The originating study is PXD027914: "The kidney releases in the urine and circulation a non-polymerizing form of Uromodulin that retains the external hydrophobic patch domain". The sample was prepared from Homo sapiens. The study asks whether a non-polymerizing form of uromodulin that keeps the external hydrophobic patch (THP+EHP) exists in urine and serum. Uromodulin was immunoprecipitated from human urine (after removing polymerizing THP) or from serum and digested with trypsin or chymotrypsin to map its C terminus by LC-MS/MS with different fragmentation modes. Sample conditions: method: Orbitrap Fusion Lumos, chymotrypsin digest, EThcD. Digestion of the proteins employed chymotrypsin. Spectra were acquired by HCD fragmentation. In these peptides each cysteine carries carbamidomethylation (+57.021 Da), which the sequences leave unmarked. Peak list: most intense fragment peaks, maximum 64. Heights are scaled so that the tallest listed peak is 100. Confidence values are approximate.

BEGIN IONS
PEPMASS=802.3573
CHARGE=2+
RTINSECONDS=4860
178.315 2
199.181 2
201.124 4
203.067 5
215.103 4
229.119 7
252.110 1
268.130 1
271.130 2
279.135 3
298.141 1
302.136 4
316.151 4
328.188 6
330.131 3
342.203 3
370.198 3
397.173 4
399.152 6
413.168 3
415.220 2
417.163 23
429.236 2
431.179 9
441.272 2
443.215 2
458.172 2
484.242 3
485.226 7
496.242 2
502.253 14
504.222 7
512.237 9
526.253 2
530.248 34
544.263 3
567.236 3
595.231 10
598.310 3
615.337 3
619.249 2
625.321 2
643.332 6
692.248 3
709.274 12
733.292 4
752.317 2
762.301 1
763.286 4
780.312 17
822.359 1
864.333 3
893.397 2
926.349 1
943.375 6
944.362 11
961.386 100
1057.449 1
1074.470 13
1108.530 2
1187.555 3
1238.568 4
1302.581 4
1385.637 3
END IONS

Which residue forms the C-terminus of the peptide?
Tyrosine, i.e. Y.

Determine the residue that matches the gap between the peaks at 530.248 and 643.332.
A residue mass of 113.084, that of leucine or isoleucine (L/I), matches the observed gap of 113.084.

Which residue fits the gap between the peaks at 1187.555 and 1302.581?
Delta = 115.026; match: aspartate (D) (residue mass 115.027).

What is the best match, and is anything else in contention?
SDVDLIPMNDHNAY, firm

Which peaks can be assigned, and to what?
961.386: y_8, 530.248: b_5, 417.163: b_4, 502.253: a_5, 1074.470: y_9, 709.274: int. PMNDHN, 944.362: y_8-NH3, 595.231: int. PMNDH, 512.237: b_5-H2O, 504.222: y_4, 229.119: int. DL, 943.375: y_8-H2O, 328.188: int. VDL, 399.152: b_4-H2O, 643.332: b_6, 203.067: b_2, 302.136: b_3, 733.292: y_6, 1302.581: y_11, 201.124: int. DL-CO, 215.103: int. DV, 342.203: int. DLI, 615.337: a_6, 330.131: int. DVD, 864.333: y_7, 1187.555: y_10, 443.215: int. DVDL, 625.321: b_6-H2O, 619.249: y_5, 458.172: int. PMND, 441.272: int. VDLI, 1057.449: y_9-NH3, 252.110: int. HN

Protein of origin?
Beta-1,4-galactosyltransferase 1 (B4GALT1, P15291), residues 247 to 260.

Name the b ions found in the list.
b2, b3, b4, b5 and b6.

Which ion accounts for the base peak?
mz=961.386; ion=y_8; description=the last 8 residues (PMNDHNAY), charge 1+